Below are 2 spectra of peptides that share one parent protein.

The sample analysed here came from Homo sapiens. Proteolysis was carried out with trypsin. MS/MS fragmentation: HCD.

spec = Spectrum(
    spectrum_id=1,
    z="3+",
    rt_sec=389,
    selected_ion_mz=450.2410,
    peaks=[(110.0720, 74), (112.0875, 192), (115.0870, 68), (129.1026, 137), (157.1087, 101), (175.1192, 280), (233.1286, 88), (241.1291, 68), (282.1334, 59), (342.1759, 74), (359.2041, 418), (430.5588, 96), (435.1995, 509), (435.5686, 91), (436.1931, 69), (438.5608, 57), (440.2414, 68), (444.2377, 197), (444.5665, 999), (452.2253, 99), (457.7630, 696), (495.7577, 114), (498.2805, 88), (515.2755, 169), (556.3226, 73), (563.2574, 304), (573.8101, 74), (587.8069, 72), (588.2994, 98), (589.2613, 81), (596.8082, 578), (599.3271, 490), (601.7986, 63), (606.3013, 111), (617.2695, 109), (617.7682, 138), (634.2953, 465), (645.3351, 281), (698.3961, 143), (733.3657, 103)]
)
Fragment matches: 112.0875 (R-NH3 immonium); 157.1087 (y1-H2O); 175.1192 (y1); 282.1334 (b4 2+); 342.1759 (y3-NH3); 359.2041 (y3); 435.1995 (b3); 444.2377 (p-H2O 3+); 444.5665 (p-NH3 3+); 457.7630 (y8 2+); 495.7577 (b8 2+); 498.2805 (y4-NH3); 515.2755 (y9 2+); 563.2574 (b4); 587.8069 (b10 2+); 588.2994 (y10-NH3 2+); 596.8082 (y10 2+); 599.3271 (y5-NH3); 606.3013 (a5); 617.2695 (b5-NH3); 634.2953 (b5); 698.3961 (y6-NH3); 733.3657 (b6)
ID: RYDQAVTRPSR
How sure: 99%
Other candidates: nothing close

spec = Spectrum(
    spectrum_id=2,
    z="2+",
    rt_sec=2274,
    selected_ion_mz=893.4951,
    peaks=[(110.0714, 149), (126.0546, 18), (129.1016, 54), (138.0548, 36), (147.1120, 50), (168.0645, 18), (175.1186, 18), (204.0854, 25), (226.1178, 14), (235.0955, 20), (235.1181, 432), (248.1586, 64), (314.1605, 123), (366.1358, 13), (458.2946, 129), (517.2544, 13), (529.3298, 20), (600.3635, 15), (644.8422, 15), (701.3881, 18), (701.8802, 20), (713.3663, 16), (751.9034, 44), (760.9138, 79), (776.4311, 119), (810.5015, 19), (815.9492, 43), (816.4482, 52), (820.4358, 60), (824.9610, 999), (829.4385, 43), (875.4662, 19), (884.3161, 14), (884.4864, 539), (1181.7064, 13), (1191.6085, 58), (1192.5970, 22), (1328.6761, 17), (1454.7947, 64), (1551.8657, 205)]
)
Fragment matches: 110.0714 (H immonium); 129.1016 (y1-H2O); 147.1120 (y1); 235.1181 (b2); 248.1586 (y2); 314.1605 (b3-H2O); 458.2946 (y4); 529.3298 (y5); 600.3635 (y6); 713.3663 (b13 2+); 760.9138 (b14-H2O 2+); 776.4311 (y14 2+); 810.5015 (y8); 815.9492 (y15-H2O 2+); 816.4482 (y15-NH3 2+); 820.4358 (b15 2+); 824.9610 (y15 2+); 884.4864 (p-H2O 2+); 1181.7064 (y11); 1328.6761 (b12); 1454.7947 (y13); 1551.8657 (y14)
ID: HPPC[Carbamidomethyl]LSQRPLAAPLTK
How sure: 99%
Other candidates: nothing close

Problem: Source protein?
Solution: IQ domain-containing protein N (IQCN, Q9H0B3).

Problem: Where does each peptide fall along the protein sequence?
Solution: RYDQAVTRPSR (301-311), HPPCLSQRPLAAPLTK (674-689).

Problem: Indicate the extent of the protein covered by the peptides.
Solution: covered=27; length=1180 residues; coverage=2%